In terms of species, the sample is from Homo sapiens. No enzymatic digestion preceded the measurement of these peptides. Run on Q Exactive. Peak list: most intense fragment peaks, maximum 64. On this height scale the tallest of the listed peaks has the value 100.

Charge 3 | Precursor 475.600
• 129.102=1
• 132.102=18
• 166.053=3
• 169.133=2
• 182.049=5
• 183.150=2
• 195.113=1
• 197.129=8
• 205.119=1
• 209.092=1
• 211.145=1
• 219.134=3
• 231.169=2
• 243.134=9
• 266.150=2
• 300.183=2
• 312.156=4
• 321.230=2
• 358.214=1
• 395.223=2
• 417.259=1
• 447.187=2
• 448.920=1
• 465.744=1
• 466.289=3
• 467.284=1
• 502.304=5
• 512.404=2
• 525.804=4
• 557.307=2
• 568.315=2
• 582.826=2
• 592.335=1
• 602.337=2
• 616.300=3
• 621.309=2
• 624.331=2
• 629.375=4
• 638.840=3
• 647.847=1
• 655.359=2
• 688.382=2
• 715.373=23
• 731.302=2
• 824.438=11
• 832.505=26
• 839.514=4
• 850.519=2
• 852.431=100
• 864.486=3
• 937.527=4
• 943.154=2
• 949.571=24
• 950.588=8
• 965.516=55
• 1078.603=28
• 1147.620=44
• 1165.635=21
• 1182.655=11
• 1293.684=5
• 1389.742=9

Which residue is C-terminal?
The residue is leucine or isoleucine (L/I).

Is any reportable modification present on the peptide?
None to report.

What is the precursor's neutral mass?
Evaluating 3 × (m/z − 1.00728) gives 1423.778 Da.

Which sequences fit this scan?
SPRSSTVHILSQL
Chance of being right: 99%

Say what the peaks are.
y1 at 132.102 | y2-NH3 at 243.134 | b6 at 616.300 | b12-NH3 2+ at 638.840 | b7 at 715.373 | a8 at 824.438 | b8 at 852.431 | b9 at 965.516 | b10 at 1078.603 | b11-H2O at 1147.620 | b11 at 1165.635 | b12 at 1293.684

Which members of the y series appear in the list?
y1.

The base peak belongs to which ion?
The peak at m/z 852.431 is b8: the first 8 residues (SPRSSTVH), charge 1+.

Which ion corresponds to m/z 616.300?
m/z 616.300 is assigned as b6, that is, the first 6 residues (SPRSST), charge 1+.